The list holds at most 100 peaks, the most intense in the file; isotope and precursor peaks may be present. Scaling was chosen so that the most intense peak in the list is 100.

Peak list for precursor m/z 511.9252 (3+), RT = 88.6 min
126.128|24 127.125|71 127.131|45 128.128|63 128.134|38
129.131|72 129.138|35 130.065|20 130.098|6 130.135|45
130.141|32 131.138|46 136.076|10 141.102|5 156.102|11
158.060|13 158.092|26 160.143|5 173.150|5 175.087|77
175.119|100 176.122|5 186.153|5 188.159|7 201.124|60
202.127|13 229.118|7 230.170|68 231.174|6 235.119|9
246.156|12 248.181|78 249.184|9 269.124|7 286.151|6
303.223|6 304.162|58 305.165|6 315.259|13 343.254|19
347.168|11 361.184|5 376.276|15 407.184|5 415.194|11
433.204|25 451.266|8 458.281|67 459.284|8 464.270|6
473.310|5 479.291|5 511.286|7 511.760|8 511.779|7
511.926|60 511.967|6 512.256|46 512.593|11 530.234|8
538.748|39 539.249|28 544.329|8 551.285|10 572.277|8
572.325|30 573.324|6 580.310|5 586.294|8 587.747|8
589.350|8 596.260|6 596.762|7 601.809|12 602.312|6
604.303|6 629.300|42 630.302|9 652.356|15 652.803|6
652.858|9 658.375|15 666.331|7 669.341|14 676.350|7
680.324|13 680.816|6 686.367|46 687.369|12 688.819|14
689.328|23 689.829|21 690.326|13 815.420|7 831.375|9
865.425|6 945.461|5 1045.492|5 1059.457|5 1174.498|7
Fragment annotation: y1 at 175.119, y2 at 304.162, y3 at 433.204, y8^2 at 538.748, y9^2 at 596.260, b1 at 343.254, b2 at 458.281, b3 at 572.325, b4 at 686.367, b6 at 945.461, b7^2 at 551.285, b9^2 at 680.324, y1-NH3 at 158.092, y2-H2O at 286.151, y3-H2O at 415.194, y4-NH3 at 572.277, y5-NH3 at 629.300, y6-NH3 at 831.375, y8-NH3 at 1059.457, y8-NH3^2 at 530.234, y9-NH3 at 1174.498, y9-NH3^2 at 587.747, b4-NH3 at 669.341, a1 at 315.259, a3 at 544.329, a4 at 658.375, prec^3 at 511.926, whole tag at 230.170, reporter ion at 126.128, reporter ion at 127.125, reporter ion at 127.131, reporter ion at 128.128, reporter ion at 128.134, reporter ion at 129.131, reporter ion at 129.138, reporter ion at 130.135, reporter ion at 130.141, reporter ion at 131.138, y1 iso1 at 176.122, whole tag iso1 at 231.174, y2 iso1 at 305.165, b2 iso1 at 459.284, prec^3 iso1 at 512.256, prec^3 iso2 at 512.593, y8^2 iso1 at 539.249, b3 iso1 at 573.324, y9^2 iso1 at 596.762, y5-NH3 iso1 at 630.302, b4 iso1 at 687.369
Possible sequences:
  [TMT6plex]-LDNNW[Oxidation]GREER	favoured, 75%
Precursor neutral mass: 1532.754 Da

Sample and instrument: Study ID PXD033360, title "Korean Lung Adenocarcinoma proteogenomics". Source organism: Homo sapiens. Experimental condition: material: lung tissue; clinical group: never-smoker lung adenocarcinoma without EGFR or ALK alteration; extract: tryptic peptides, high-pH reversed-phase fraction, global proteome; fraction: 5. Digestion enzyme: trypsin. Mass spectrometer Q Exactive, fragmentation HCD.